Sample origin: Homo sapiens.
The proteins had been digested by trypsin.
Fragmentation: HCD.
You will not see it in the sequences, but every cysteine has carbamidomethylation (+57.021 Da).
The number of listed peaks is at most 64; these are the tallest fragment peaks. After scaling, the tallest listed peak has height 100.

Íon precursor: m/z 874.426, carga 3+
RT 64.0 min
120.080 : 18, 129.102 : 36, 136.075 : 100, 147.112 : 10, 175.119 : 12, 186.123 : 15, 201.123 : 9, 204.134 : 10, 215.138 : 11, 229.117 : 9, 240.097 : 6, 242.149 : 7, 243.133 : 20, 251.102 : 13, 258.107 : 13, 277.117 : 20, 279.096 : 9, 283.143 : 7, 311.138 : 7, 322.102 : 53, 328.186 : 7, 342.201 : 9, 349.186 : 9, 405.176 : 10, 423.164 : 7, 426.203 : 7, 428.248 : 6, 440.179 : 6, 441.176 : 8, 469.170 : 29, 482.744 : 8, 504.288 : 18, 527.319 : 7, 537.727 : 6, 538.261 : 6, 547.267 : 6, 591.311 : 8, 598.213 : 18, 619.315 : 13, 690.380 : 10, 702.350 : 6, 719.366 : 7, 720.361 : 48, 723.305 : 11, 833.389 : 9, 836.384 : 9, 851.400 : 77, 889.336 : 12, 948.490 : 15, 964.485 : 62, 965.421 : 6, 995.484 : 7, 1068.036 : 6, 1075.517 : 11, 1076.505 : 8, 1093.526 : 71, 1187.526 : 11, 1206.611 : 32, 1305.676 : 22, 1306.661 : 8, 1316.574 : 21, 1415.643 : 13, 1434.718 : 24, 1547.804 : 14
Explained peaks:
147.11	y1+
204.13	y2+
504.29	y5+
619.32	y6+
720.36	y7+
851.40	y8+
426.20	y8++
964.49	y9+
482.74	y9++
1093.53	y10+
547.27	y10++
1206.61	y11+
1305.68	y12+
1434.72	y13+
1547.80	y14+
948.49	y17++
322.10	b2+
469.17	b3+
598.21	b4+
889.34	b6+
537.73	b8++
1187.53	b9+
1316.57	b10+
1415.64	b11+
129.10	y1-H2O+
186.12	y2-H2O+
702.35	y7-H2O+
833.39	y8-H2O+
1075.52	y10-H2O+
1076.51	y10-NH3+
538.26	y10-H2O++
1068.04	y19-H2O++
441.18	a3+
201.12	int EV-CO
215.14	int IE-CO
229.12	int EV
240.10	int EQ-H2O
243.13	int IE
258.11	int EQ
277.12	int FE
283.14	int YF-CO
311.14	int YF
342.20	int IEV
349.19	int YGK
405.18	int FEQ
428.25	int GKIE
440.18	int YFE
120.08	F immonium
136.08	Y immonium
Plausible peptides: {"(+43.01)-DYFEQYGKIEVIEIMTDRGSGK": "99%"}
PTMs: carbamylation on the N-terminus | Monoisotopic mass: 2620.2479 Da | Intensity explained: 88% | Bonds covered: 17 of 21 | Neutral mass: 2620.256 Da